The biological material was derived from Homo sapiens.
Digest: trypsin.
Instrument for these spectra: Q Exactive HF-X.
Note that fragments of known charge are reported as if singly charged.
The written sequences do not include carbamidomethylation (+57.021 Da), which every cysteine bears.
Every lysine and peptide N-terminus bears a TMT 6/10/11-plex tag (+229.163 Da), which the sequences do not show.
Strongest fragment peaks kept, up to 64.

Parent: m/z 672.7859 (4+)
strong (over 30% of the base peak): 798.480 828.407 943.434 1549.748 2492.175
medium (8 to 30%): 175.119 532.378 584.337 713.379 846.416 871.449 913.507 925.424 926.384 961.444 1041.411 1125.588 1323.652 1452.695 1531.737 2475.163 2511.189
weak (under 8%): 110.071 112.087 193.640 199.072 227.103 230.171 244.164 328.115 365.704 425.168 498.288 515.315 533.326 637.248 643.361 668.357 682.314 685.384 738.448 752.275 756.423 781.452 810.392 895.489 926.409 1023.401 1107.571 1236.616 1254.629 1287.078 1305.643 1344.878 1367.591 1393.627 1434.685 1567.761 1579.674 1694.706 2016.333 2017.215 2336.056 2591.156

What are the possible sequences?
RES[+79.9663]EDDPES[+79.9663]EPDDHEKR (very high, 99%)

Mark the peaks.
943.434 → b6-H3PO4+
798.480 → y4+
1549.748 → y11-H3PO4+
828.407 → b5-H3PO4+
1041.411 → b6+
913.507 → y5+
1125.588 → y7+
584.337 → b3-H3PO4+
1323.652 → y9-H3PO4+
532.378 → y2+
713.379 → b4-H3PO4+
926.384 → b5+
175.119 → y1+
1452.695 → y10-H3PO4+
230.171 → tag ion
1023.401 → b6-H2O+
515.315 → b2+
1107.571 → y7-H2O+
895.489 → y5-H2O+
328.115 → int DDP
110.071 → imm. H
781.452 → y4-NH3+
1236.616 → y8-H2O+
227.103 → int PE
193.640 → b1++
682.314 → b3+
1254.629 → y8+
498.288 → b2-NH3+
112.087 → imm. R-NH3

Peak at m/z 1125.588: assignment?
At m/z 1125.588 the ion is y7+, which denotes the last 7 residues (PDDHEKR), charge 1+.